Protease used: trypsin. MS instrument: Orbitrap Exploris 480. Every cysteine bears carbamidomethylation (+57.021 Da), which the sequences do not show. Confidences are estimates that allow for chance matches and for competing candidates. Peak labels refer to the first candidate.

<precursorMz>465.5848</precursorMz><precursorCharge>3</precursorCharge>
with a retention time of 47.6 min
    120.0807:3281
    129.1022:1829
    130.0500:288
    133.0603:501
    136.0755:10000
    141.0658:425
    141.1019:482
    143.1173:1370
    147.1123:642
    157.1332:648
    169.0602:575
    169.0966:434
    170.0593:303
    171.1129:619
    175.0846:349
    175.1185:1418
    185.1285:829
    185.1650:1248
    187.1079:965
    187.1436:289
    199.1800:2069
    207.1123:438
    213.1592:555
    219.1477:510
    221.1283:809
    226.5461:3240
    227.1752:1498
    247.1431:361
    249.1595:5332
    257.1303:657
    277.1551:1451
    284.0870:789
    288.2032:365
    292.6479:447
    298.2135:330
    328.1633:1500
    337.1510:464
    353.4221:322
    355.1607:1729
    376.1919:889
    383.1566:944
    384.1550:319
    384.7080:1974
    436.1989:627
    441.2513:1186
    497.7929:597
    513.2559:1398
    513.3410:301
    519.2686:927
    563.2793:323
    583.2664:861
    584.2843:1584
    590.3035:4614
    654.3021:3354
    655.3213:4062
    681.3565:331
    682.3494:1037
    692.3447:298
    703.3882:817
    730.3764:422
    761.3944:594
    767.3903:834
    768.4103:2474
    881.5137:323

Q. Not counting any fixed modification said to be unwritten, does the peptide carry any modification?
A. No reportable modification.

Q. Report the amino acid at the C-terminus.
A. Arginine, symbol R.

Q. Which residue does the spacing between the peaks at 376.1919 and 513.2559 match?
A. The peaks are 137.0640 apart, matching histidine (H) with residue mass 137.0589.

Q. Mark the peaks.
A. 175.12 is y1 +R, 376.19 is y3 +SN, 513.26 is y4 +H, 257.13 is y4^2, 584.28 is y5 +A, 292.65 is y5^2, 655.32 is y6 +A, 328.16 is y6^2, 768.41 is y7 +L, 384.71 is y7^2, 441.25 is y8^2 +I, 497.79 is y9^2 +L, 169.06 is b2-H2O, 284.09 is b3-H2O, 383.16 is b4-H2O, 298.21 is ILA internal

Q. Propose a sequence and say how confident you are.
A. EGDVLILAAHSNR
Posterior probability: 99%

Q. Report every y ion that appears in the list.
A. y1, y3, y4, y5, y6, y7, y8 and y9.

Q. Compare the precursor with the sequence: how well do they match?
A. The deviation from the calculated m/z of 465.5844 is +0.9 ppm.